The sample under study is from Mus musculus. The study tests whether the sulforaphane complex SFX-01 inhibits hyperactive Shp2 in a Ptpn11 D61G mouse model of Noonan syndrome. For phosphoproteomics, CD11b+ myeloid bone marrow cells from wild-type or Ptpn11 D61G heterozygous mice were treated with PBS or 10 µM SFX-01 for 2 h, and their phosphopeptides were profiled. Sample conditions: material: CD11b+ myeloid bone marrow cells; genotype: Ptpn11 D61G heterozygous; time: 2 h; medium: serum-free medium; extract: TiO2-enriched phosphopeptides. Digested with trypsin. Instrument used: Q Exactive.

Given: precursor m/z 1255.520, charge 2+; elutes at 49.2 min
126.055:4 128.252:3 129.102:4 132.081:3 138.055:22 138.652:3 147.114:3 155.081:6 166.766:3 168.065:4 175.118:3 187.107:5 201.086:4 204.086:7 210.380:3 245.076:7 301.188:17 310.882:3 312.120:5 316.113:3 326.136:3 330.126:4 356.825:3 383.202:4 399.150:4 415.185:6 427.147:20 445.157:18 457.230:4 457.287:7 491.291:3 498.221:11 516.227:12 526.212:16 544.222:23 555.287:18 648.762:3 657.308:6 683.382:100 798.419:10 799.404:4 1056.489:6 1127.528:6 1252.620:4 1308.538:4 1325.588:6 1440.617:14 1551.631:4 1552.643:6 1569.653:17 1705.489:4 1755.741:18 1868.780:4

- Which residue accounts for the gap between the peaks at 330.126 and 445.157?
  Observed difference: 115.031. Matching residue: aspartate (D). Residue mass: 115.027.

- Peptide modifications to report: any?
  Yes. On the peptide: phosphorylation on S10.

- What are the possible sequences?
  EAEDVIWEDS(+79.97)EAEEDPERPGK [firm, 99%]

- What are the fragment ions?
  147.11 y1; 301.19 y3; 457.29 y4; 683.38 y6; 798.42 y7; 1056.49 y9; 1127.53 y10; 201.09 b2; 330.13 b3; 445.16 b4; 544.22 b5; 657.31 b6; 129.10 y1-H2O; 187.11 y2-NH3; 1325.59 y12-H3PO4; 1440.62 y13-H3PO4; 1569.65 y14-H3PO4; 1755.74 y15-H3PO4; 312.12 b3-H2O; 427.15 b4-H2O; 526.21 b5-H2O; 516.23 a5; 155.08 internal-PG; 245.08 internal-ED; 316.11 internal-AED; 383.20 internal-PER; 457.23 internal-EDVI